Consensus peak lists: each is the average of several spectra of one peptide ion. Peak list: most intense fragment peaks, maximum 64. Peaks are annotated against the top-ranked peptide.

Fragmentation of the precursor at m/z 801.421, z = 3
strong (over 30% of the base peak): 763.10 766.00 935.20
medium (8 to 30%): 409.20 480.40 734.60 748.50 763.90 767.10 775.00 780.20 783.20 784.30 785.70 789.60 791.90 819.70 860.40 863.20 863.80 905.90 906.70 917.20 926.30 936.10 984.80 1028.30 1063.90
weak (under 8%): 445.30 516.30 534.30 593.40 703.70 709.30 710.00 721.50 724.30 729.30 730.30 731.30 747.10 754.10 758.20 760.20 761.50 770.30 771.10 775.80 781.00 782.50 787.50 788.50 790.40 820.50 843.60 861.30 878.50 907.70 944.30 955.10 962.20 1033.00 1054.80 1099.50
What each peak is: {"409.20": "y3", "534.30": "b5", "593.40": "y5", "734.60": "y14++ or b15++", "763.10": "y15++", "819.70": "y16++", "860.40": "b9-H2O", "861.30": "b9-H2O isotope", "863.20": "y17++", "878.50": "b9", "906.70": "y18++", "984.80": "y20++", "1028.30": "y21++", "1063.90": "y22++"}
Peptide: LYASVGSSLGGM[Oxidation]QSLTLGALAPHR, 0.99
Mods: oxidation on M12
Chemical formula: C104H172N30O33S
Share of listed intensity explained: 33%
From protein: Serine O-succinyltransferase (cys2, Q10341)
Position in protein: 214-237

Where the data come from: Sample source (organism): Schizosaccharomyces pombe. Fragmentation was carried out by CID. The fragment scans are low resolution (about ±0.5 m/z).